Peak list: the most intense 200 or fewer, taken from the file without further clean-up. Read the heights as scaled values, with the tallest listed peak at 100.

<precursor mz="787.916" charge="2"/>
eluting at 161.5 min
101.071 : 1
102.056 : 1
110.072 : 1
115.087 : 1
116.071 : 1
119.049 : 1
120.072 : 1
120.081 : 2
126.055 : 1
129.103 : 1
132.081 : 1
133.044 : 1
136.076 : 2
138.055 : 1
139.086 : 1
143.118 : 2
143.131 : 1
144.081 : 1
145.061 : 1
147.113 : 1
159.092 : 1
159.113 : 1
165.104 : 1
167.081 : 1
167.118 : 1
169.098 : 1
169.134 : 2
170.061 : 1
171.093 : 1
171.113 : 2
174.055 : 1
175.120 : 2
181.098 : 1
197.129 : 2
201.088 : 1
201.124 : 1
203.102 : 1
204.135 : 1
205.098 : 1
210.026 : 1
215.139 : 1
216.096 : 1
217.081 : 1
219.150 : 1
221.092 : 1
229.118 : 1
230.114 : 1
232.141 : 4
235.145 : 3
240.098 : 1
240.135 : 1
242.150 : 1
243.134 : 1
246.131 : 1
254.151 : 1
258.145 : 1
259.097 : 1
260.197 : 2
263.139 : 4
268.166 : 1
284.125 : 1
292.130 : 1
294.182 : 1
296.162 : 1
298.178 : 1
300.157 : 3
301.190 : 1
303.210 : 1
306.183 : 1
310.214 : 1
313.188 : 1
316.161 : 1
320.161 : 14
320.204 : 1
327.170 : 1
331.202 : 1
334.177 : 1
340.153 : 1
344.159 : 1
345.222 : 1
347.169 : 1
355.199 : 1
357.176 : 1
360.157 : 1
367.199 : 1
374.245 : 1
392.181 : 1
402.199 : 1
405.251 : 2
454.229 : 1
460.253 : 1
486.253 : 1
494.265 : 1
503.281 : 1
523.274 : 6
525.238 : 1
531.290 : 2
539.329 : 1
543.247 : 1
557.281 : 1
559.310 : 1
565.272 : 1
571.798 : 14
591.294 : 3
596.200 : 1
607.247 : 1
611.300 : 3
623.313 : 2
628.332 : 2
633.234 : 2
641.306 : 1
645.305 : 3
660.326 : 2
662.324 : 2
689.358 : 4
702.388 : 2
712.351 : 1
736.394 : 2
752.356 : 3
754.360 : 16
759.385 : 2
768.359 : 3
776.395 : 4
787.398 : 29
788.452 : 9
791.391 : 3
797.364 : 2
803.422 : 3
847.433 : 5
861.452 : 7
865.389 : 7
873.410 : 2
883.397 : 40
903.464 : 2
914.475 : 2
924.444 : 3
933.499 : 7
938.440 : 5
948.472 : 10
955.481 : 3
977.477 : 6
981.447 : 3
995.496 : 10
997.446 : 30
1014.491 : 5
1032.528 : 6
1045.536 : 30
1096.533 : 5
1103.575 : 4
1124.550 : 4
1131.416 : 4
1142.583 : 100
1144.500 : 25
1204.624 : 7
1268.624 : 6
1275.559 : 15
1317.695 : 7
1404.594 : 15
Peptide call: VYGLPPTASWQDLK
Certainty: confident, 99%
Competing matches: none
Molecular formula: C74H111N17O21
Calculated mass: 1573.8140 Da
Backbone bonds with an ion: 11 of 13
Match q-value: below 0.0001
Precursor neutral mass: 1573.817 Da
Order taken from the database: V1-Y2, Q11-D12
Assigned peaks: 101.071 = Q immonium, 129.103 = y1-H2O, 136.076 = Y immonium, 147.113 = y1, 159.092 = W immonium, 235.145 = a2, 260.197 = y2, 263.139 = b2, 268.166 = int. GLP, 296.162 = int. PPT, 320.161 = b3, 334.177 = int. YGL, 357.176 = int. QDL, 367.199 = int. PPTA, 454.229 = int. PPTAS, 486.253 = y4-NH3, 503.281 = y4, 523.274 = y9^2, 571.798 = y10^2, 628.332 = y11^2, 689.358 = y5, 776.395 = y6, 847.433 = y7, 948.472 = y8, 1045.536 = y9, 1142.583 = y10

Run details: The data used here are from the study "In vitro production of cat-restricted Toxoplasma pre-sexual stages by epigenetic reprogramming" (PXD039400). The study's record names Homo sapiens and Toxoplasma gondii RH. Infected human fibroblasts were lysed in cell lysis buffer. Proteins were stacked on a NuPAGE gel and digested in-gel with trypsin. NanoLC-MS/MS used a 200 cm µPAC column, a 360-min gradient and a Q Exactive HF. The sample: strain: RH AP2XII-1 mAID / AP2XI-2 mAID; material: infected human foreskin fibroblast cells; genotype: AP2XII-1 and AP2XI-2 conditional double knockdown (auxin-inducible degron); treatment: indole-3-acetic acid (AP2 depletion); time: 48 h; medium: DMEM with 10% fetal bovine serum. The proteins underwent trypsin digestion. Instrument | Q Exactive HF.